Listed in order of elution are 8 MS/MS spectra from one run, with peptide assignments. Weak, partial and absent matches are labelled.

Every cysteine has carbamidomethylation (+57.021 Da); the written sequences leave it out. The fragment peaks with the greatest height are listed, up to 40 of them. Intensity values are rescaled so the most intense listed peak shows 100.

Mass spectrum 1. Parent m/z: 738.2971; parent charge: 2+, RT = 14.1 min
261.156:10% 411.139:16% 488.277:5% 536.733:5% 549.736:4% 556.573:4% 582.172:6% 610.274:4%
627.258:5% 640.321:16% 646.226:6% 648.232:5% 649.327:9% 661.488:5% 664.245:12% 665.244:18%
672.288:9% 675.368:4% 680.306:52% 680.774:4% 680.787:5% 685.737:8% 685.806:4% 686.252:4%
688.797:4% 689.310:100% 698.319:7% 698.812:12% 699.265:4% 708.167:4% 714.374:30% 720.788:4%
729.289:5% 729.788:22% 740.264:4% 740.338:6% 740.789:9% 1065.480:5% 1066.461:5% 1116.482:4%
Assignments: y2 +NK 261.156, y4 +LN 488.277, y6 +PE 714.374, b3 +SRS[Phospho] 411.139, b11 2+ 665.244, b6-H3PO4 664.245, precursor-H3PO4 2+ 689.310, precursor-H2O 2+ 729.289, precursor-NH3 2+ 729.788
ID: SRS[Phospho]PSS[Phospho]PELNNK
ID confidence: 0.50
Close rivals: S[Phospho]RSPSS[Phospho]PELNNK, 0.20; SRS[Phospho]PS[Phospho]SPELNNK, 0.10; other, 0.20
Measured neutral mass: 1474.580 Da

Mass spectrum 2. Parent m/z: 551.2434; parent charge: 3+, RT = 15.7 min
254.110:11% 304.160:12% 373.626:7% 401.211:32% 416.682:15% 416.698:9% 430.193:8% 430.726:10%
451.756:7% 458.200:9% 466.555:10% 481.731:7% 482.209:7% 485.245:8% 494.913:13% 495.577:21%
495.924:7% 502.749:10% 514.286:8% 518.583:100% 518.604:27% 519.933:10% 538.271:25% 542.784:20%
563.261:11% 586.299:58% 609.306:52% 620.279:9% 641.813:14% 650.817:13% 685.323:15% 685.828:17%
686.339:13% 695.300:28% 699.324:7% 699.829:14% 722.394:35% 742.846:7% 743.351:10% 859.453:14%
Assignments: y2 +ER 304.160, y3 +P 401.211, y4 +H 538.271, y5 +A 609.306, y6 +I 722.394, y7 +H 859.453, y9 2+ +PQ 542.784, y10 2+ +S 586.299, y11 2+ +E 650.817, y13 3+ +PS 495.577, y8-H2O 2+ 485.245, y11-H2O 2+ 641.813, y12-H2O 2+ 685.323, y12-NH3 2+ 685.828, b3-H3PO4 254.110, b7-H3PO4 695.300, b8-H3PO4 2+ 416.682, precursor-H3PO4 3+ 518.583
ID: S[Phospho]PSESPQHIAHPER
ID confidence: 0.60
Close rivals: SPS[Phospho]ESPQHIAHPER, 0.40
Measured neutral mass: 1650.708 Da

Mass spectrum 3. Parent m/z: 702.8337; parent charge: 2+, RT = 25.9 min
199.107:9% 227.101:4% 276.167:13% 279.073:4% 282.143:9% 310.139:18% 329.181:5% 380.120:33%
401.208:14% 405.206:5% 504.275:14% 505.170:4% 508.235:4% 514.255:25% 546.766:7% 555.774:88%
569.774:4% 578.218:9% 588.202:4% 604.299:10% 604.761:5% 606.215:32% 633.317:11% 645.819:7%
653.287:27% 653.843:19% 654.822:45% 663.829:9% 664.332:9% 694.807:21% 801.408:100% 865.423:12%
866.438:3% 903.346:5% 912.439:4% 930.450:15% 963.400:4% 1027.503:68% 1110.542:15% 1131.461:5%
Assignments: y8 963.400, b3 +SQL 329.181, y4-NH3 514.255, y8-H3PO4 865.423, precursor-H3PO4 2+ 653.843
ID: SQLLGS[Phospho]AHEVQR
ID confidence: 0.60
Close rivals: other, 0.40
Measured neutral mass: 1403.653 Da

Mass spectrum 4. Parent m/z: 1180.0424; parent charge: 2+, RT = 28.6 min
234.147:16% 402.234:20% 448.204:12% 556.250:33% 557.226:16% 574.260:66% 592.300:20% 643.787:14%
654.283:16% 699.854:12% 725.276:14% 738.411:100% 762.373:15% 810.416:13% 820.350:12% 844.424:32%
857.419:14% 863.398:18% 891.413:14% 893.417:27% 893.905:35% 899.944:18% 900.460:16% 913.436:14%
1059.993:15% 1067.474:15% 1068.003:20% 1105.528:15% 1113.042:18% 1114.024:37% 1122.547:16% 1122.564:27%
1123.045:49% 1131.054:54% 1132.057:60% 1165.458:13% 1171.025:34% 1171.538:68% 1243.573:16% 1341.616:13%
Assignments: y2 +SK 234.147, y4 +PA 402.234, y8 738.411, y13 1243.573, y18 2+ 893.417, b5 574.260, y18-H3PO4 2+ 844.424, b5-H2O 556.250, b5-NH3 557.226, b6-NH3 654.283, precursor-H3PO4 2+ 1131.054, precursor-H2O 2+ 1171.025, precursor-NH3 2+ 1171.538
ID: QPGYQPPNPHPGPSS[Phospho]PPAAPASK
ID confidence: 0.75
Close rivals: QPGYQPPNPHPGPS[Phospho]SPPAAPASK, 0.15
Measured neutral mass: 2358.070 Da

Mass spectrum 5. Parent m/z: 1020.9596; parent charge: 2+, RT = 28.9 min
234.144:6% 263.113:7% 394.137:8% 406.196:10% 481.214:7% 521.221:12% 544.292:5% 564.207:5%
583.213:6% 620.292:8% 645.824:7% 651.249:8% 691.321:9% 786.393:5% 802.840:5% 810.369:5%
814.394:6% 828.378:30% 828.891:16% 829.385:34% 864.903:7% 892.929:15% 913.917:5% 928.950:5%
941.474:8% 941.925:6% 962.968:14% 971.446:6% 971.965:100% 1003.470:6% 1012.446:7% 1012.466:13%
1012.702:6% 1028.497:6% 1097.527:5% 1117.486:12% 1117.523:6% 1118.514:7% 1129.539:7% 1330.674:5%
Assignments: y2 +SK 234.144, y4 +GD 406.196, y5 +D 521.221, y6 +V 620.292, y7 +A 691.321, y8 +H 828.378, y9 +L 941.474, y10 +S 1028.497, y11 +T 1129.539, y17 2+ 941.925, b5 583.213, y8-H2O 810.369, y16-H3PO4 2+ 828.891, y17-H3PO4 2+ 892.929, b8-H3PO4 814.394, precursor-H3PO4 2+ 971.965, precursor-NH3 2+ 1012.446
ID: SAKS[Phospho]EESLTSLHAVDGDSK
ID confidence: 0.70
Close rivals: SAKSEES[Phospho]LTSLHAVDGDSK, 0.25
Measured neutral mass: 2039.905 Da

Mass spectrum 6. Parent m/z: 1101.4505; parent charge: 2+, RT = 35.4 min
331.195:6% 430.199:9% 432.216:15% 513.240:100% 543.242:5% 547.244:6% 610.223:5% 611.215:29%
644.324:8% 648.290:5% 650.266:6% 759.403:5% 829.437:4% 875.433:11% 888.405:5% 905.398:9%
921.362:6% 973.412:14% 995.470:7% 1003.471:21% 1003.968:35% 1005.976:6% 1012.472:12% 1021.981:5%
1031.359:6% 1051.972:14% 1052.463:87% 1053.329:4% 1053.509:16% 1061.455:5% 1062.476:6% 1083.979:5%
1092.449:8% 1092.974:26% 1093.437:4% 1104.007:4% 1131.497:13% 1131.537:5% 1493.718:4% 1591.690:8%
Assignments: y3 +QER 432.216, y4 +D 547.244, y7 +NME 921.362, y9 +PI 1131.497, y13 1591.690, b4 430.199, b5 +T[Phospho] 611.215, y13-H3PO4 1493.718, b5-H3PO4 513.240, b9-H3PO4 973.412, precursor-H3PO4 2+ 1052.463, precursor-H2O 2+ 1092.449
ID: SRDAT[Phospho]PPVS[Phospho]PINMEDQER
ID confidence: 0.85
Close rivals: other, 0.15
PTMs: phosphorylation on T5 and phosphorylation on S9
Formula: C83H138N26O38P2S
Theoretical neutral mass: 2200.8861 Da
Bond coverage: 6 of 17
Measured neutral mass: 2200.886 Da

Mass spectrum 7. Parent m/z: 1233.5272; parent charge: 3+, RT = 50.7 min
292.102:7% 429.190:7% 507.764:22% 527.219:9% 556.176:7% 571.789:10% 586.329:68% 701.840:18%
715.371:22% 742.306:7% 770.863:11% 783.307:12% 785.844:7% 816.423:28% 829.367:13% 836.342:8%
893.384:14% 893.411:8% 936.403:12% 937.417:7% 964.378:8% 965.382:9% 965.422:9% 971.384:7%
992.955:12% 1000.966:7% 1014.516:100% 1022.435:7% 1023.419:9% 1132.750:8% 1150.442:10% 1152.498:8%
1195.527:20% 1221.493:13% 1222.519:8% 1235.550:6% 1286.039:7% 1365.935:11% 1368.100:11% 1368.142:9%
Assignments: y5 586.329, y6 +E 715.371, y7 +T 816.423, y9 +PT 1014.516, y9 2+ 507.764, y10 2+ +Q 571.789, y12 2+ +PY 701.840, y17 2+ 936.403, y18 2+ +I 992.955, y21 2+ +TSM 1152.498, y26 2+ 1368.100, b9 964.378, b11 +GE 1150.442, b12 +A 1221.493, int(S[Phospho]PYQ) 556.176, b9 isotope 965.382
ID: SGEELDGFEGEASSTSMISGASS[Phospho]PYQPTTEPVSQR
ID confidence: 0.50
Close rivals: SGEELDGFEGEASSTSMISGAS[Phospho]SPYQPTTEPVSQR, 0.20; SGEELDGFEGEASSTSMIS[Phospho]GASSPYQPTTEPVSQR, 0.10; other, 0.20
Measured neutral mass: 3697.560 Da

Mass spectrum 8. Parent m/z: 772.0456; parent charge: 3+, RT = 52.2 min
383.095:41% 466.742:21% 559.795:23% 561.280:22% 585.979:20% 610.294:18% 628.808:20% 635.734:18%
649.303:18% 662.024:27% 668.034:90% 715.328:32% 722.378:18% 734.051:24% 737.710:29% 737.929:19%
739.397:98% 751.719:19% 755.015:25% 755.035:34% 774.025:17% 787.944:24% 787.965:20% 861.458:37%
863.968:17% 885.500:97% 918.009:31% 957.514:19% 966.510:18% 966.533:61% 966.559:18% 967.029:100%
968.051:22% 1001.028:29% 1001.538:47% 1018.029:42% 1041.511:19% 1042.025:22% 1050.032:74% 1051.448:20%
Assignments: y8 885.500, y14 2+ 787.944, y15 2+ +M[Oxidation] 861.458, y16 2+ +L 918.009, y17 2+ +P 966.533, y18 2+ +S[Phospho] 1050.032, b3 +SQS[Phospho] 383.095, b12 2+ 715.328, y18-CH4SO 2+ 1018.029, y18-NH3 2+ 1041.511, precursor-H3PO4 3+ 739.397, y17 2+ isotope 967.029
ID: SQS[Phospho]PLM[Oxidation]THPQILPATQDILK
ID confidence: 0.85
Close rivals: other, 0.15
PTMs: phosphorylation on S3 and oxidation on M6
Formula: C98H165N26O34PS
Theoretical neutral mass: 2313.1440 Da
Bond coverage: 6 of 19
Measured neutral mass: 2313.115 Da

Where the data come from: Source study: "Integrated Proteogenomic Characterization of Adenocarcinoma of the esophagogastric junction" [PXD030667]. Sample species: Homo sapiens. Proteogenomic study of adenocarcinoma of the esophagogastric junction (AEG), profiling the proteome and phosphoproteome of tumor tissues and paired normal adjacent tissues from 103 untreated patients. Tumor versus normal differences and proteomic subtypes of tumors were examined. Proteins were proteolysed with trypsin. Acquisition instrument: autoflex.